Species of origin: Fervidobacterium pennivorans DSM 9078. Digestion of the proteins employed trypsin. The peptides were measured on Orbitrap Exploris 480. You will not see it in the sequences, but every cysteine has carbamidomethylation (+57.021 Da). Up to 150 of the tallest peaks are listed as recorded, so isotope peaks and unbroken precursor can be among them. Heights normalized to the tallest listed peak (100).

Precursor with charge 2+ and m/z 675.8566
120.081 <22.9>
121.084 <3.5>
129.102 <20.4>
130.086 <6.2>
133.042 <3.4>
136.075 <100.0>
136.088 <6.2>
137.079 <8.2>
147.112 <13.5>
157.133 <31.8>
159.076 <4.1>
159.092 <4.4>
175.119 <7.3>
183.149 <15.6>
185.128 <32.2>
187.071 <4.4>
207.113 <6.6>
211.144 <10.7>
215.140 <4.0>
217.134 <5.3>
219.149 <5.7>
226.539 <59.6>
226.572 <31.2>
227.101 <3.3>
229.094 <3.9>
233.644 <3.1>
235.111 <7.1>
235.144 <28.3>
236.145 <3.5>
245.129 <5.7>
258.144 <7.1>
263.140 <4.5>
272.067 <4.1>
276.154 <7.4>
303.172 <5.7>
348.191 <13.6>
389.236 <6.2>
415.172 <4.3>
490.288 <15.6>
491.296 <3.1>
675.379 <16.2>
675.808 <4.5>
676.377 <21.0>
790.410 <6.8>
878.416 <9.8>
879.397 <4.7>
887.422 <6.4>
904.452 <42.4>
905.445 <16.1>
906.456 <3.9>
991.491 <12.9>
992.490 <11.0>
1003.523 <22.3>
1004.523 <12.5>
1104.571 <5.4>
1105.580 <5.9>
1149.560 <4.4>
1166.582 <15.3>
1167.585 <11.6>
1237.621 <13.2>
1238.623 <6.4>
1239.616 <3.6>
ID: IAYVNNWTLEK
Match probability: 99%
Molecular formula: C63H95N15O18
Calculated mass: 1349.6980 Da
Intensity explained: 58%
Bond coverage: 9 of 10
Source protein: PAS domain S-box/diguanylate cyclase (GGDEF) domain-containing protein (Ferpe_1131, H9UCI9)
Residues: 142-152
Protein's organism: Fervidobacterium pennivorans
Order not shown by the fragments: N6-W7
Peak labels: y1-H2O (129.102); y1-NH3 (130.086); imm(Y) (136.075); imm(Y) iso1 (137.079); y1 (147.112); a2 (157.133); imm(W) (159.092); b2 (185.128); int(TL) (215.140); int(NN) (229.094); int(YV-CO) (235.144); int(YV-CO) iso1 (236.145); y2-H2O (258.144); int(YV) (263.140); y2 (276.154); b3 (348.191); y3 (389.236); int(NNW) (415.172); y4 (490.288); y6 (790.410); y7-NH3 (887.422); y7 (904.452); y8 (1003.523); y8 iso1 (1004.523); y9-NH3 (1149.560); y9 (1166.582); y9 iso1 (1167.585); y10 (1237.621); y10 iso1 (1238.623); y10 iso2 (1239.616)